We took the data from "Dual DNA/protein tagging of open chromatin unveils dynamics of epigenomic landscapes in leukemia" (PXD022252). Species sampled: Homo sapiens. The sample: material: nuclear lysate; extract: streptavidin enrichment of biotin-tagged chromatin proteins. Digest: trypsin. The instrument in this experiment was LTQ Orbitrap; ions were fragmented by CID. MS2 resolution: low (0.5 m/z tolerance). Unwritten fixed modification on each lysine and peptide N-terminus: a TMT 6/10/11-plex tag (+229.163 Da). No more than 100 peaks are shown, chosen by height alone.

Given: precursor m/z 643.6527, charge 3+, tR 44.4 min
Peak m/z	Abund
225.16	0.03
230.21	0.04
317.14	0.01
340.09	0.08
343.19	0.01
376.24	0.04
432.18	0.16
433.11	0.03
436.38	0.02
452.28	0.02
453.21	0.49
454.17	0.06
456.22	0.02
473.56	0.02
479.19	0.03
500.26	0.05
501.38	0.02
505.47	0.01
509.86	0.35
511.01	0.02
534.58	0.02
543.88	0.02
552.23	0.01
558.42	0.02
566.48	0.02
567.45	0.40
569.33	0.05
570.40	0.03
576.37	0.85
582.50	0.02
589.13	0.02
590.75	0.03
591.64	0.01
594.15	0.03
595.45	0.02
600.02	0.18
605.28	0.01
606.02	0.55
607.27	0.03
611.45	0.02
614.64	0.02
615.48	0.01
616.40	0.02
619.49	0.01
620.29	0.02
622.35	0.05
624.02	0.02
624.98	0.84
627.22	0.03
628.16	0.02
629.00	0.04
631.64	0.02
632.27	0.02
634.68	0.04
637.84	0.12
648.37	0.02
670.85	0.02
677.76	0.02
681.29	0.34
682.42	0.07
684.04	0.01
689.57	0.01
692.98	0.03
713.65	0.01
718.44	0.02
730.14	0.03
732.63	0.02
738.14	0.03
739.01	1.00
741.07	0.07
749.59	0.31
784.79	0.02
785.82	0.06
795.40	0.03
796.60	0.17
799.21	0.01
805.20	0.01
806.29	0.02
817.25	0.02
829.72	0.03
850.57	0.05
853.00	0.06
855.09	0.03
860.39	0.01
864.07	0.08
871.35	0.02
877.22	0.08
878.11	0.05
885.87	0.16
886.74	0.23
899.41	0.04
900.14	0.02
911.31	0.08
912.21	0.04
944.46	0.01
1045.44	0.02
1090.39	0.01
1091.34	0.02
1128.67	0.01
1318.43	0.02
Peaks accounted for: y3+ (340.09), b2+ (432.18), b2+ isotope (433.11), b4++ (452.28), y4+ (453.21), y4+ isotope (454.17), b5++ (509.86), b6++ (567.45), b7++ (624.98), precursor-H2O+++ (637.84), y6+ or b8++ (681.29), b9++ (739.01), y11++ (749.59), b10++ (795.40), b11++ (864.07), b12++ (899.41), y8+ (911.31), y8+ isotope (912.21)
Interpretation: SDNKDDDIDIDAI plus a sodium ion in place of a proton (+21.982 Da), site not determined [90%]
Source protein: Eukaryotic translation initiation factor 5 (EIF5, P55010)